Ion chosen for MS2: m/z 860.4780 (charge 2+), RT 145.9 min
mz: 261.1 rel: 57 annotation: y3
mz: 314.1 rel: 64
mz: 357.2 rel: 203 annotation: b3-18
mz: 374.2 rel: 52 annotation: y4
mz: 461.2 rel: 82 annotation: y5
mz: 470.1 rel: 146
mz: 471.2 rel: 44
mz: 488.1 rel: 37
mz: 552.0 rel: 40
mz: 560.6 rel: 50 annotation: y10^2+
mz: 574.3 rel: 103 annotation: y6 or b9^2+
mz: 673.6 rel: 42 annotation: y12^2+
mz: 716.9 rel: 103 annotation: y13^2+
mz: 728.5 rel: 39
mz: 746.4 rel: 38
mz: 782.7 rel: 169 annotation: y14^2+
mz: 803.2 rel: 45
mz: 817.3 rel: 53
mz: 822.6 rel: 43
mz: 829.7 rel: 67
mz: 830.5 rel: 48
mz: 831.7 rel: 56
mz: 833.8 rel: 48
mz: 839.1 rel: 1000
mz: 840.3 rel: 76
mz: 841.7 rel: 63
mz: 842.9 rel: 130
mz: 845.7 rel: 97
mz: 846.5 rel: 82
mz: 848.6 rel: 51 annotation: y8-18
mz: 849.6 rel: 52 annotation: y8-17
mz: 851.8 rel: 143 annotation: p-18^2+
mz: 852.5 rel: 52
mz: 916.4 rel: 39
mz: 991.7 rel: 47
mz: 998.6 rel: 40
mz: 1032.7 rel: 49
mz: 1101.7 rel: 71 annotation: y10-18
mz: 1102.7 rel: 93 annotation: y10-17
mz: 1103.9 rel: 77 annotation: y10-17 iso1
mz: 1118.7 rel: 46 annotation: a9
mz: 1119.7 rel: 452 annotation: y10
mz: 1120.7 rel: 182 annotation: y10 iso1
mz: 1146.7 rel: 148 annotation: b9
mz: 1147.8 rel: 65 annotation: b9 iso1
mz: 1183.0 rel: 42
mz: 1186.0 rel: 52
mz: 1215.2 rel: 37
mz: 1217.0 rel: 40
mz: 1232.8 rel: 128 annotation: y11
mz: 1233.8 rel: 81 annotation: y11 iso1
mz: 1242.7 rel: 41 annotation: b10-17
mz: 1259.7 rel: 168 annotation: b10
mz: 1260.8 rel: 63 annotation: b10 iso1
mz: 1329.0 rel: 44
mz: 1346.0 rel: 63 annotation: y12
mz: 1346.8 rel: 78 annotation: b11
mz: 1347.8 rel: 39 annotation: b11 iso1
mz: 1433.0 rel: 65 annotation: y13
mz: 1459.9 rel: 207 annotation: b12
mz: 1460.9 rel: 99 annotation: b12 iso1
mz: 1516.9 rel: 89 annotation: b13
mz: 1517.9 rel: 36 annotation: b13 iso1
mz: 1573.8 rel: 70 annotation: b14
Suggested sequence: (carb)-LMSLLPRYEISIGGK
Confidence in the match: 0.80
Close rivals: anything else (0.20)
Measured neutral mass: 1718.941 Da

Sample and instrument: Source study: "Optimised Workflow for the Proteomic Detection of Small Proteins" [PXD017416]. Sample: Bacillus subtilis subsp. subtilis str. 168. Digestion was done with trypsin. The method of fragmentation was CID. Fragment masses are of low resolution, good to about 0.5 m/z.